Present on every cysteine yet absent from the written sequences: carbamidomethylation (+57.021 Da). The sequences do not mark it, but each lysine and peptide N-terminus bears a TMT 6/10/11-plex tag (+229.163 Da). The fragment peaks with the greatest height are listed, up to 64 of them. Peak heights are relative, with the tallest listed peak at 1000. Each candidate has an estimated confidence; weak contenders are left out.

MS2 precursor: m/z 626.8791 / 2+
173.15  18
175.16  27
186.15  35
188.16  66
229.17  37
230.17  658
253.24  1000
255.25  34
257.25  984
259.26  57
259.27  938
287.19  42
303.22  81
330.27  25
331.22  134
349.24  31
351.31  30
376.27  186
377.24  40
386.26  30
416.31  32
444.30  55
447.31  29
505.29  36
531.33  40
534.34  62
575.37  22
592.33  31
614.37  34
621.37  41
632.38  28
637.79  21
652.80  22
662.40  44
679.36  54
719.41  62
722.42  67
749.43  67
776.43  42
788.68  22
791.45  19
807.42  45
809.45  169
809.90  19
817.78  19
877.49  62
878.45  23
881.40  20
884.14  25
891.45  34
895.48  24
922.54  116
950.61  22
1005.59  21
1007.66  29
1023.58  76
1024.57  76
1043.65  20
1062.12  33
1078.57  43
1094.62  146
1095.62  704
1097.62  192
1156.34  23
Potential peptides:
- TLSTSGTK: almost certain
Mods: only the fixed ones; Elemental formula: C48[13C]8H99N11[15N]2O18; Mass error: -0.3 ppm; Backbone bonds with an ion: 7 of 7; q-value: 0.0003; Organism: Mytilus galloprovincialis; Measured neutral mass: 1251.744 Da; Stretches of unproven order: none
Explained peaks: 376.27 = y1 | 534.34 = y3 | 621.37 = y4 | 722.42 = y5 | 809.45 = y6 | 922.54 = y7 | 331.22 = b1 | 444.30 = b2 | 531.33 = b3 | 632.38 = b4 | 719.41 = b5 | 776.43 = b6 | 877.49 = b7 | 791.45 = y6-H2O | 614.37 = b4-H2O | 303.22 = a1 | 416.31 = a2 | 230.17 = tag ion

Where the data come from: Taxon: Mytilus galloprovincialis. Experimental condition: run type: fraction series; material: gills; mixed conditions: control, solvent control (acetone) and TDCPP 10 µg/L at 7 and 28 days; extract: high pH reversed-phase peptide fraction; fraction: fraction 6. Protease: trypsin. Acquisition was done on LTQ Orbitrap Elite.